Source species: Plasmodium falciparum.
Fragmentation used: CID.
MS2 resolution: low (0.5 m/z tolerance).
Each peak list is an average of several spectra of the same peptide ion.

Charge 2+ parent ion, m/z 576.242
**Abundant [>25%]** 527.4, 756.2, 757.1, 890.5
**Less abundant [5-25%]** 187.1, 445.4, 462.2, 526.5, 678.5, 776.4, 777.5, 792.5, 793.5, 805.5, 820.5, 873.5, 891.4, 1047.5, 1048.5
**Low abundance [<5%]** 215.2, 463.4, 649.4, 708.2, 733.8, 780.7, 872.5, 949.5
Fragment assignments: 462.2 -> y4+; 776.4 -> y6+; 890.5 -> y7+; 805.5 -> b6+; 678.5 -> y6-H3PO4+; 792.5 -> y7-H3PO4+; 872.5 -> y7-H2O+; 873.5 -> y7-NH3+; 820.5 -> b7-H3PO4+; 527.4 -> precursor-H3PO4++; 463.4 -> y4+ isotope; 777.5 -> y6+ isotope; 793.5 -> y7-H3PO4+ isotope; 891.4 -> y7+ isotope
Leading candidate: NFNS[Phospho]FDISK [80%]; alternatively NFNSFDIS[Phospho]K [20%]